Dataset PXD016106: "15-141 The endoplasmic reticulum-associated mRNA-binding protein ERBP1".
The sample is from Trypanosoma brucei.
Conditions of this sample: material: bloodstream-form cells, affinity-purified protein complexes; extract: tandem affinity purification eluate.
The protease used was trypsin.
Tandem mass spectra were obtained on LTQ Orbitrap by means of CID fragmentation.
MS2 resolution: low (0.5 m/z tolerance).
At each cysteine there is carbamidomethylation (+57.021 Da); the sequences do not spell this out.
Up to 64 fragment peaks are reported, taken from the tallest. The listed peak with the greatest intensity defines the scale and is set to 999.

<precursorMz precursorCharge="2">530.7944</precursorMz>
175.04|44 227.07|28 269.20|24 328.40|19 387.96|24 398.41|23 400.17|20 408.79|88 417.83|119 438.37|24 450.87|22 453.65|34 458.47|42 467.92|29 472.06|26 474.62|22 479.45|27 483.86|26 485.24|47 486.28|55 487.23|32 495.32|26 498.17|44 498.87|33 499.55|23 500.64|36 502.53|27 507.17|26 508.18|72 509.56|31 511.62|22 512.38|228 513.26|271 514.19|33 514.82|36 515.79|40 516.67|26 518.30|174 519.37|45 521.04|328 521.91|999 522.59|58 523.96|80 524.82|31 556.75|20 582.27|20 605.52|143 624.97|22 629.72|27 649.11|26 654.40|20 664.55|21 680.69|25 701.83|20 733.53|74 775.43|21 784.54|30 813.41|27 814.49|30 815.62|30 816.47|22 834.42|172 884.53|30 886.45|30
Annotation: [(175.04, "y1"), (518.30, "y4"), (605.52, "y5"), (733.53, "y6"), (834.42, "y7"), (417.83, "y7^2"), (227.07, "b2"), (886.45, "b8"), (408.79, "y7-18^2"), (438.37, "b4-18"), (521.91, "precursor-18^2"), (519.37, "y4 13C")]
Sequence: LLTQSPM[Oxidation]VR - confident, 99%
Modified residues: oxidation on M7 | Molecular formula: C45H81N13O14S | Monoisotopic mass: 1059.5747 Da | Intensity explained: 45% | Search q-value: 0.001 | Order not fixed by the main ion series: P6-V8